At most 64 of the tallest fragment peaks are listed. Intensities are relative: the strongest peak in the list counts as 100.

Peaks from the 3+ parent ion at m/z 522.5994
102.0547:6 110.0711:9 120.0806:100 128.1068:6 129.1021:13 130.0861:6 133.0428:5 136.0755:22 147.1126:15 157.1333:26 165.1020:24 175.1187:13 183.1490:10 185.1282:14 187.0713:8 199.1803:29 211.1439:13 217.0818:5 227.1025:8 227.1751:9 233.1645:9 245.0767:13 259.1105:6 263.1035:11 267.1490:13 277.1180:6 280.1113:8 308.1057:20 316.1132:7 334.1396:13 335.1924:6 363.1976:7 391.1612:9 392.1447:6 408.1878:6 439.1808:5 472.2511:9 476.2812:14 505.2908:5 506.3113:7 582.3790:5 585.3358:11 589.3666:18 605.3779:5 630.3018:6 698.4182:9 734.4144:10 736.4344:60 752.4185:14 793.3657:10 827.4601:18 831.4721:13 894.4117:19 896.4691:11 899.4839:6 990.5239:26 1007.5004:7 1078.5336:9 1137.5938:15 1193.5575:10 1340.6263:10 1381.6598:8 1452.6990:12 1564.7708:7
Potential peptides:
1) LADEFYELLHTSK 99%
Mods: none
Calculated mass: 1564.7773 Da
Error: -0.6 ppm
Backbone bonds with an ion: 10 of 12
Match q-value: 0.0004
Fragment assignments:
| m/z | ion |
|---|---|
| 147.1126 | y1 |
| 335.1924 | y3 |
| 472.2511 | y4 |
| 585.3358 | y5 |
| 698.4182 | y6 |
| 827.4601 | y7 |
| 990.5239 | y8 |
| 1137.5938 | y9 |
| 1381.6598 | y11 |
| 1452.6990 | y12 |
| 185.1282 | b2 |
| 129.1021 | y1-H2O |
| 130.0861 | y1-NH3 |
| 157.1333 | a2 |
| 316.1132 | internal ADE |
| 392.1447 | internal DEF |
| 102.0547 | imm(E) |
| 110.0711 | imm(H) |
| 120.0806 | imm(F) |
| 136.0755 | imm(Y) |

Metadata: organism=Nicotiana benthamiana. Sample details: material: leaf nuclear fractions and isolated Cajal bodies; extract: fluorescence-activated sorted nuclei and particles, crosslink reversed; method: label-free, Orbitrap Exploris 480, top20 HCD; pooled peak list. Digested with trypsin. Charge deconvolution was applied to those fragments whose charge was readable.